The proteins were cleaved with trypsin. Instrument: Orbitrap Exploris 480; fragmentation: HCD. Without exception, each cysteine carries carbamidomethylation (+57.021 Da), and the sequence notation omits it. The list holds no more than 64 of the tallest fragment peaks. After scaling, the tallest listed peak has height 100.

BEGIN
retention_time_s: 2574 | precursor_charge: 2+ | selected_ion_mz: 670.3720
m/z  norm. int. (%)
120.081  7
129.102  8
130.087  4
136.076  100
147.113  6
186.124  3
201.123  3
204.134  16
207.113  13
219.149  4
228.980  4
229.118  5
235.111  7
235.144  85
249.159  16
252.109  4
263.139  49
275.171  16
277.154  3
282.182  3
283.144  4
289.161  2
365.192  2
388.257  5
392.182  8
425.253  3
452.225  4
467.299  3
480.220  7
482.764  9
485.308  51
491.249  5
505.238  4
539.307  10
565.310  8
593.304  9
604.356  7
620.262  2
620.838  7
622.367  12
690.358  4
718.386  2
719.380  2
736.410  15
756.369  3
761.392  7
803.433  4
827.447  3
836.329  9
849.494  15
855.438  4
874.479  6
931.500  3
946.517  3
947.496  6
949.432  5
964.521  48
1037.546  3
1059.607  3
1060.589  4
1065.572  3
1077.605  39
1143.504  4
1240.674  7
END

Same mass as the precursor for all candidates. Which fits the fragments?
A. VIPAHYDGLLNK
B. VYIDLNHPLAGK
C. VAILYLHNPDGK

B, i.e. VYIDLNHPLAGK. b and y ions matched: 3 for A, 19 for B and 4 for C.

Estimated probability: 99%
Interpreted peaks: 129.102 -> y1-H2O; 130.087 -> y1-NH3; 136.076 -> imm. Y; 147.113 -> y1; 186.124 -> y2-H2O; 201.123 -> int(ID-CO); 204.134 -> y2; 229.118 -> int(ID); 235.144 -> a2; 249.159 -> int(YI-CO); 252.109 -> int(NH); 263.139 -> b2; 275.171 -> y3; 277.154 -> int(YI); 282.182 -> int(PLA); 365.192 -> int(LNH); 388.257 -> y4; 392.182 -> int(YID); 425.253 -> y8 2+; 480.220 -> int(DLNH); 482.764 -> y9 2+; 485.308 -> y5; 491.249 -> b4; 539.307 -> y10 2+; 620.838 -> y11 2+; 622.367 -> y6; 719.380 -> y7-NH3; 736.410 -> y7; 827.447 -> a7; 849.494 -> y8; 855.438 -> b7; 946.517 -> y9-H2O; 947.496 -> y9-NH3; 964.521 -> y9; 1065.572 -> b9; 1077.605 -> y10; 1240.674 -> y11